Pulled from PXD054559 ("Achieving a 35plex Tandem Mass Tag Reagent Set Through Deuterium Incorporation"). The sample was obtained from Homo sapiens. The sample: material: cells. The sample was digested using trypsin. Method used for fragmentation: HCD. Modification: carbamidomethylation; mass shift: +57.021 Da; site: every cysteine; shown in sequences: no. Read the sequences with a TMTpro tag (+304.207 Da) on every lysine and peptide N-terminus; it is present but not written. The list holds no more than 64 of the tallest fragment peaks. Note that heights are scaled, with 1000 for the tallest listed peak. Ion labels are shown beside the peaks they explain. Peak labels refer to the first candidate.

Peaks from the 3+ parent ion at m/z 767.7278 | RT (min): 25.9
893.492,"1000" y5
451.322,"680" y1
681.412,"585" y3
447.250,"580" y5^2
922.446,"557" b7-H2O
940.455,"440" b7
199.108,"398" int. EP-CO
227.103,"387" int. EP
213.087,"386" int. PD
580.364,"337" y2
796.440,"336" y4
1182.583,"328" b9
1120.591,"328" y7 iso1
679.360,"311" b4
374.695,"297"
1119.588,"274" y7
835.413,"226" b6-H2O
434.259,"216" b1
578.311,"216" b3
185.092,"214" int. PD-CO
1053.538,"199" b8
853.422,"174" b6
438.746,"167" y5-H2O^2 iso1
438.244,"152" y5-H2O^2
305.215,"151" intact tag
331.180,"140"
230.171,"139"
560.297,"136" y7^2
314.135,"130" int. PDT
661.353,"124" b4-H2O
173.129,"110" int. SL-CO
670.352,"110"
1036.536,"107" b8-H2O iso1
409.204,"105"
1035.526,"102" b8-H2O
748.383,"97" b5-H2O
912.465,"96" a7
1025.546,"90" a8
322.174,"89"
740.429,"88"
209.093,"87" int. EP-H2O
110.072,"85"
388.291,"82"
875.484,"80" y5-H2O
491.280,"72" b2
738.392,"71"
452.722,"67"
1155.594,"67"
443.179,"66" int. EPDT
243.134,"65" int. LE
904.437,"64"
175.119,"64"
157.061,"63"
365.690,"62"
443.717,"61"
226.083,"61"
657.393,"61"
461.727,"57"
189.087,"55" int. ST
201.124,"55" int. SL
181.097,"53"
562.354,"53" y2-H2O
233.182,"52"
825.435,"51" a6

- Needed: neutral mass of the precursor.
  Mass (neutral) 2300.162 Da, computed as (m/z − 1.00728) × 3.

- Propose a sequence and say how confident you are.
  {"EGSTSSSLEPEPDTEK": "99%"}

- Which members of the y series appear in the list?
  y1, y2, y3, y4, y5 and y7.

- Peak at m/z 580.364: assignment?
  The signal at m/z 580.364 is annotated y2: the last 2 residues (EK), charge 1+.

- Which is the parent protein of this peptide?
  Rho GTPase-activating protein 39 (ARHGAP39, Q9C0H5), residues 133 to 148.

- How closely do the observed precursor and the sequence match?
  Calculated m/z 767.7245 implies an error of +4.3 ppm.